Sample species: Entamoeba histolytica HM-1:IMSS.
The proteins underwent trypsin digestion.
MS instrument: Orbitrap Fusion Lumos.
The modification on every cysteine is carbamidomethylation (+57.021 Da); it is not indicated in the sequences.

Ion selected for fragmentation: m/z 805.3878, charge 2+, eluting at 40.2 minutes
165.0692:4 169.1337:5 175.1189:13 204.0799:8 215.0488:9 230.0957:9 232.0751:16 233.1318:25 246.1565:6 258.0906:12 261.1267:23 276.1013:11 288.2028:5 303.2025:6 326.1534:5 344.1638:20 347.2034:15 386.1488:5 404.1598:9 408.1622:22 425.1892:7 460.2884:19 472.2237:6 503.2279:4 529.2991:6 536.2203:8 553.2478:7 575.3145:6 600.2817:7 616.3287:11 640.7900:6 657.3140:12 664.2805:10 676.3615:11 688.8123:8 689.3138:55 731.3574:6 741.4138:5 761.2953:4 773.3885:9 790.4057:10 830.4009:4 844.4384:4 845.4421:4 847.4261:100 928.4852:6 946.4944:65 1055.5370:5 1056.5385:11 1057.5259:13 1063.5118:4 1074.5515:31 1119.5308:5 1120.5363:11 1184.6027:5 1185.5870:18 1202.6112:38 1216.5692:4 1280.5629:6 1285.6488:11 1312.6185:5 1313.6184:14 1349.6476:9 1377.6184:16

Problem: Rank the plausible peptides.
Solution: M[Oxidation]LM[Oxidation]QQVGNTDITAR
ID confidence: near certain

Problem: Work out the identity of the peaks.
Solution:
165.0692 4 none
169.1337 5 none
175.1189 13 y(1)
204.0799 8 none
215.0488 9 none
230.0957 9 none
232.0751 16 none
233.1318 25 a(2)
246.1565 6 y(2)
258.0906 12 none
261.1267 23 b(2)
276.1013 11 internal M[Oxidation]Q
288.2028 5 none
303.2025 6 none
326.1534 5 none
344.1638 20 b(3)-CH4SO
347.2034 15 y(3)
386.1488 5 none
404.1598 9 internal M[Oxidation]QQ
408.1622 22 b(3)
425.1892 7 none
460.2884 19 y(4)
472.2237 6 b(4)-CH4SO
503.2279 4 internal M[Oxidation]QQV
529.2991 6 none
536.2203 8 b(4)
553.2478 7 none
575.3145 6 y(5)
600.2817 7 b(5)-CH4SO
616.3287 11 none
640.7900 6 none
657.3140 12 none
664.2805 10 b(5)
676.3615 11 y(6)
688.8123 8 none
689.3138 55 none
731.3574 6 none
741.4138 5 none
761.2953 4 none
773.3885 9 precursor-CH4SO^2
790.4057 10 y(7)
830.4009 4 y(8)-NH3
844.4384 4 none
845.4421 4 none
847.4261 100 y(8)
928.4852 6 y(9)-H2O
946.4944 65 y(9)
1055.5370 5 none
1056.5385 11 y(10)-H2O
1057.5259 13 y(10)-NH3
1063.5118 4 none
1074.5515 31 y(10)
1119.5308 5 none
1120.5363 11 none
1184.6027 5 y(11)-H2O
1185.5870 18 y(11)-NH3
1202.6112 38 y(11)
1216.5692 4 none
1280.5629 6 none
1285.6488 11 y(12)-CH4SO
1312.6185 5 none
1313.6184 14 none
1349.6476 9 y(12)
1377.6184 16 none
Looks chimeric with: ACPCGAM[Oxidation]LDSPEGVK, charge 2, m/z 804.35; its peaks: 232.0751 [b(2)] | 303.2025 [y(3)] | 529.2991 [y(5)] | 616.3287 [y(6)] | 731.3574 [y(7)] | 844.4384 [y(8)] | 1119.5308 [y(11)]